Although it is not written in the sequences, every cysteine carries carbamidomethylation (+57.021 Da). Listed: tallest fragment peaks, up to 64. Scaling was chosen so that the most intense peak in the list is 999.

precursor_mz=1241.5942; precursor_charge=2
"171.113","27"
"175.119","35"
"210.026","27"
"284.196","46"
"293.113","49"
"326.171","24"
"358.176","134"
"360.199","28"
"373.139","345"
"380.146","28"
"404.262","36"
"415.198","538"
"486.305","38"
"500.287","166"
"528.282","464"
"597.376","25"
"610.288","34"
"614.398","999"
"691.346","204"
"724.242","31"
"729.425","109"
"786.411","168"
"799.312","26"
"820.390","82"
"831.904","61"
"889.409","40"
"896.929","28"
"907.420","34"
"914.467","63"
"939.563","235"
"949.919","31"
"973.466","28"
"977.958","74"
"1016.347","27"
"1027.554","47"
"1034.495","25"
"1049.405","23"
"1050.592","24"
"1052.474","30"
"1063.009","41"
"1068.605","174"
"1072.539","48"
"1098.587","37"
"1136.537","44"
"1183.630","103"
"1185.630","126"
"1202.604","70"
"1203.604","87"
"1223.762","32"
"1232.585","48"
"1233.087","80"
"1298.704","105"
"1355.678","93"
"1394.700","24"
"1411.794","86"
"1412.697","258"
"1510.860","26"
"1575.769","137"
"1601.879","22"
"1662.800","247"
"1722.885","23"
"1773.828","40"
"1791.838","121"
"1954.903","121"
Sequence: [Gln->pyro-Glu]-QVFGLYESYGGDDEPIDPLRTK - 0.99
Mods: cyclisation to pyroglutamate on the N-terminus; Calculated mass: 2481.1700 Da; Error: +1.6 ppm; Backbone bonds with an ion: 15 of 21; Order taken from the database: Q1-V2, G11-D12, P15-I16, P18-L19, R20-K22
Fragment matches: [(614.398, "y5+"), (415.198, "b4+"), (528.282, "b5+"), (1412.697, "y13+"), (1662.800, "y15+"), (939.563, "y8+"), (691.346, "b6+"), (1068.605, "y9+"), (500.287, "a5+"), (1575.769, "y14+"), (358.176, "b3+"), (1791.838, "y16+"), (1954.903, "y17+"), (729.425, "y6+"), (1183.630, "y10+"), (1355.678, "y12+"), (820.390, "b7+"), (1233.087, "precursor-NH3++"), (977.958, "y17++"), (831.904, "y15++"), (293.113, "internal-YE"), (1232.585, "precursor-H2O++"), (1136.537, "y20++"), (1063.009, "y19++"), (889.409, "b8-H2O+"), (1773.828, "y16-H2O+"), (404.262, "y3+"), (907.420, "b8+"), (1052.474, "b9-H2O+"), (380.146, "internal-YES"), (171.113, "internal-GL"), (1034.495, "y18++"), (597.376, "y5-NH3+"), (326.171, "internal-PID"), (1050.592, "y9-H2O+"), (1394.700, "y13-H2O+")]

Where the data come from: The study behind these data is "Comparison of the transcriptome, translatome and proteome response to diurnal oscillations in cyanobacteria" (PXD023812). Sample source (organism): Synechocystis sp. PCC 6803 substr. GT-I. Conditions of this sample: strain: PCC 6803 substrain GT-I; material: cells; medium: BG-11; setting: turbidostat photobioreactor, artificial day-night light regime, 7% CO2. The protease here was trypsin. The spectra come from Q Exactive HF, and fragmentation was by HCD.